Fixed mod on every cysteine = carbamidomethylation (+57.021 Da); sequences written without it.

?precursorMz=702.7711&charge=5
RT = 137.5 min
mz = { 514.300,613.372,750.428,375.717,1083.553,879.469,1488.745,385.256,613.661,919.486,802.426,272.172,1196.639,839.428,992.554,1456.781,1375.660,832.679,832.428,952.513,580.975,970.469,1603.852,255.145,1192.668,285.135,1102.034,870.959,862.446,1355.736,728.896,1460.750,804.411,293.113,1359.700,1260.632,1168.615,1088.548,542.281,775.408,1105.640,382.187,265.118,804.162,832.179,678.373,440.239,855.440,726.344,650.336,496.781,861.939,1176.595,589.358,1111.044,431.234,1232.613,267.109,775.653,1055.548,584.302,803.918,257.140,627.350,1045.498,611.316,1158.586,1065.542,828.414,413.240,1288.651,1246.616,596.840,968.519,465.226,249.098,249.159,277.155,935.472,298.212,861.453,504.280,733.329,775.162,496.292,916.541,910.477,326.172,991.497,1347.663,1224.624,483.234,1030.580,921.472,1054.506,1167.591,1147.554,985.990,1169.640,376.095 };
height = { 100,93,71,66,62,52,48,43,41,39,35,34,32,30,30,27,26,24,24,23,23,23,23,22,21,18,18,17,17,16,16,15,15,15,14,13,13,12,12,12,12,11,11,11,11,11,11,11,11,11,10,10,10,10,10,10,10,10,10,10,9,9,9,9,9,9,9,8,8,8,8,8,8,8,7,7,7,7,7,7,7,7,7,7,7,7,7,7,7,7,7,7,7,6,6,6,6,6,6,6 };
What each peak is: {"internal EH-H2O": 249.098, "internal IY-CO": 249.159, "y2-NH3": 255.145, "internal HF-CO": 257.140, "internal TY": 265.118, "internal EH": 267.109, "y2": 272.172, "internal IY": 277.155, "internal HF": 285.135, "internal YE": 293.113, "b3": 298.212, "internal PDL": 326.172, "y6++": 375.717, "internal PHF": 382.187, "y3": 385.256, "b4": 413.240, "y7-H2O++": 431.234, "y7++": 440.239, "internal PHFT": 483.234, "y4-H2O": 496.292, "y8++": 496.781, "y4": 514.300, "y14+++": 580.975, "y10++": 596.840, "y5": 613.372, "y11++": 678.373, "y12++": 728.896, "internal PHFTYS": 733.329, "y6": 750.428, "y13++": 802.426, "y7-H2O": 861.453, "y7-NH3": 862.446, "y14++": 870.959, "y7": 879.469, "y15-H2O++": 910.477, "y15++": 919.486, "y8": 992.554, "y17++": 1065.542, "y9": 1105.640, "y10": 1192.668, "y11": 1355.736, "y12": 1456.781, "y13": 1603.852}
Best candidate: AILDIERPDLMIYEPHFTYSLLEHVELPR
P(correct): 0.99
Mods: none; Calculated mass: 3508.8065 Da; Error: +3.6 ppm; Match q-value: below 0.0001; Protein: HP domain-containing protein (DMTN, A0ABI7Z725); Stretches of unproven order: A1-L3, I5-I12, Y13-E14, P28-R29

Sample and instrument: Sample: Felis catus. Sample details: material: brain tissue; health: healthy. Protease: trypsin. How were the spectra acquired? On Q Exactive HF, using HCD.